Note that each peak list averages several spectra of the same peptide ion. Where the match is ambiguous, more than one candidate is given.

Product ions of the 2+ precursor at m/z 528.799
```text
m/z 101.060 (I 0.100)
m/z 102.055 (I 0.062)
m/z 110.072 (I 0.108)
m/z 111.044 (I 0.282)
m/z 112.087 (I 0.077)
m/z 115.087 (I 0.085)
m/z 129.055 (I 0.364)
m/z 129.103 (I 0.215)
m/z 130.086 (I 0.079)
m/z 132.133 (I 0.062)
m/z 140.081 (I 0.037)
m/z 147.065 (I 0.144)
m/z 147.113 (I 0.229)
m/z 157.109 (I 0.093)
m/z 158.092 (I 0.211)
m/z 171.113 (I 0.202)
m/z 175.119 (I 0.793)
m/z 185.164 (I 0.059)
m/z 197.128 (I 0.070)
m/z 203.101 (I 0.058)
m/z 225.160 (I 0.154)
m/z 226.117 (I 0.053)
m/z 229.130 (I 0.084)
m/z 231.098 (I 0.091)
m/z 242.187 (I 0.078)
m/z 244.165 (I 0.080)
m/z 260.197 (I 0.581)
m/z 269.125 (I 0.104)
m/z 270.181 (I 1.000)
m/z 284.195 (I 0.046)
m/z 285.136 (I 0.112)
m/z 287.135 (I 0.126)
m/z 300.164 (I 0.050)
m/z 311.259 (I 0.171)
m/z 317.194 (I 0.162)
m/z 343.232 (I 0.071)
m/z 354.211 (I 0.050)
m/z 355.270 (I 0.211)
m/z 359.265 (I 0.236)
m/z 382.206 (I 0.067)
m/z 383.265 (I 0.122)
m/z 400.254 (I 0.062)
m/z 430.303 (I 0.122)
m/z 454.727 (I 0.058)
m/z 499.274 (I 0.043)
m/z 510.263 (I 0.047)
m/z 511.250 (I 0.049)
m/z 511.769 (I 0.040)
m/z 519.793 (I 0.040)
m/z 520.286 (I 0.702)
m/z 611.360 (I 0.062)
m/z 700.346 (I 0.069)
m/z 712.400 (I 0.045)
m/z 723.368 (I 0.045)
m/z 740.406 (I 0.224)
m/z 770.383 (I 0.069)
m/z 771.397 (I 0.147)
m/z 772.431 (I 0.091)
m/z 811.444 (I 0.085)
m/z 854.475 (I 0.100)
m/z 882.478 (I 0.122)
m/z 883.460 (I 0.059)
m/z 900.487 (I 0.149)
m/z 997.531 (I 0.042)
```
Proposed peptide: RQNVLEAAR (0.99)
Modifications: none | Elemental formula: C43H77N17O14 | Explained intensity: 34% | Cleavages seen: 6 of 8
Assignments: 102.055 = immonium E | 112.087 = immonium R-NH3 | 157.109 = y1-H2O | 158.092 = y1-NH3 | 175.119 = y1 | 229.130 = y2-NH3 | 300.164 = y3-NH3 | 317.194 = y3 | 519.793 = prec-H2O^2+ | 520.286 = prec-NH3^2+ | 611.360 = b5 | 712.400 = a6 | 740.406 = b6 | 772.431 = y7 | 811.444 = b7 | 854.475 = a8 | 882.478 = b8 | 883.460 = y8-NH3 | 900.487 = y8

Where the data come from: The biological material was derived from Escherichia coli. Fragment ions were generated by HCD.